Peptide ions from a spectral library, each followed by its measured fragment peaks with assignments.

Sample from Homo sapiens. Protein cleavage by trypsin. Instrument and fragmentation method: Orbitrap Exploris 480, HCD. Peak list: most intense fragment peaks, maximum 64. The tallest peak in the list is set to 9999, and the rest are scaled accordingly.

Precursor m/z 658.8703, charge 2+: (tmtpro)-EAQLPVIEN
110.071   600
116.071   163
120.081   651
136.075   231
138.055   198
159.091   283
169.127   140
169.133   2636 internal PV-CO
173.128   184
175.119   269
181.060   170
197.128   2406 internal PV
199.071   230
200.103   169 internal AQ
209.055   217
215.139   1028 internal IE-CO
217.133   265
226.082   420
227.066   1738
230.170   433
233.180   212
243.133   1537 internal IE
244.092   1805 y2-H2O
253.150   151
262.103   442 y2
263.139   306
305.214   531 whole tag
310.212   716 internal LPV
317.179   552
323.224   496
373.721   698
375.187   236 y3
388.287   181
404.282   156
406.261   155 a1
423.235   188
434.256   1374 b1
439.255   474 internal PVIE
440.281   492
451.319   1089
462.271   182
477.299   180 a2
505.293   1185 b2
522.319   714
538.350   146
551.821   456
571.307   280 y5
587.358   193
601.357   481
605.356   882 a3
625.382   180
632.350   168
633.351   8910 b3
702.444   178
718.440   1156 a4
728.426   190 b4-H2O
729.408   185 b4-NH3
746.435   9999 b4
772.451   159
843.487   543 b5
849.446   141
914.562   724 a6
942.556   2500 b6
1055.641   141 b7
Estimated probability: 0.99

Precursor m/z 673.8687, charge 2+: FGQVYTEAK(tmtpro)
110.071   1073
120.081   4959 immonium F
136.075   2555 immonium Y
143.081   418
155.081   680
171.076   1180
175.119   2390
177.102   533 a2
182.128   561
183.112   973
186.087   2468 internal GQ
200.139   1151 internal QV-CO
205.097   1996 b2
213.087   613
222.123   2206
226.118   581
228.134   466 internal QV
230.170   1891
232.176   661
233.180   1321
235.144   920 internal VY-CO
240.134   523
247.107   503 internal YT-H2O
263.139   481 internal VY
265.118   454 internal YT
268.129   472
283.143   777
285.155   1695 internal GQV
288.133   474
298.176   429
305.160   1381 a3
305.214   2087 whole tag
311.138   446
323.224   1519
333.155   9999 b3
353.235   569
362.235   465
376.251   442
387.201   974
388.288   811
404.228   1295 a4
420.241   474
432.223   1039 b4
449.253   462 y5-H2O^2+
451.197   1051
451.319   6569 y1
475.319   499
508.341   410
522.356   7102 y2
550.265   539
561.329   454
633.388   1091 y3-H2O
651.398   4316 y3
655.392   465
712.371   553
752.446   8823 y4
897.499   1288 y5-H2O
915.509   7027 y5
1014.577   1301 y6
1024.517   492
1185.643   438
1186.627   601
1189.641   423
1190.641   470
Estimated probability: 0.99

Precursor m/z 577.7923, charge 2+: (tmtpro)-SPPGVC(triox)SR
110.071   251
111.055   315
112.087   300 immonium R-NH3
115.086   183
116.071   421
120.081   169
158.092   660 y1-NH3
175.119   7265 y1
230.170   1005
232.177   186
233.180   256
244.140   249 y2-H2O
245.124   278 y2-NH3
248.193   199
251.204   165
252.134   195 internal PPG
262.151   9999 y2
305.214   1060 whole tag
323.207   874
323.225   473
348.256   272
351.202   900 internal PPGV
362.236   270
364.251   962 a1
374.236   378
376.251   803
388.288   296
392.246   5234 b1
394.245   744
413.144   951 y3
420.224   287
427.299   554
433.272   240
451.319   748
506.222   189
507.255   221
520.305   224
522.356   227
527.801   616
536.806   389
588.346   205
605.394   164
633.388   293
635.441   179
643.373   965 b4
666.287   767 y6
714.446   1050 a5
717.388   180
722.474   259
742.441   2038 b5
763.339   1221 y7
785.483   1374
811.463   495
898.494   205
912.473   213
925.573   177
978.466   175
982.598   170
993.600   452
994.604   757
996.605   280
997.615   493
998.617   702
999.621   1006
Estimated probability: 0.90

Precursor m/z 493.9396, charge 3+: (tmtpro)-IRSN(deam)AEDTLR
110.071   8236
112.087   1729 immonium R-NH3
113.071   629
115.086   1405
116.070   1267
120.069   644
120.081   780
136.075   1720
151.096   556
155.081   889
158.092   2381 y1-NH3
175.119   9999 y1
187.144   744
215.114   571
215.139   672
224.081   1476
230.170   2000
232.140   3416
233.180   668
271.176   607 y2-NH3
287.703   856 b2^2+
305.214   5173 whole tag
321.209   788
323.225   8838
338.236   783
340.224   670
345.224   630
352.740   1036
362.236   661
388.287   1476
388.733   2120 b4^2+
389.250   5298 y3
418.298   1159 b1
434.256   1363
440.283   941
451.319   2333
488.772   666 b6^2+
504.277   1679 y4
523.287   560
546.286   4441 b7^2+
547.341   982
557.372   860 b2-NH3
582.811   831
596.808   1316 b8^2+
622.339   620
633.320   1471 y5
651.326   585
653.834   830
654.337   1413
659.403   601
659.839   2163
661.844   2805
662.346   3288
662.847   3884
676.342   559
676.844   562
704.356   3663 y6
759.431   1127 b4-NH3
819.385   648 y7
906.414   2259 y8
934.440   669
936.441   1192
1002.479   809
1045.490   790 y9-NH3
Estimated probability: 0.99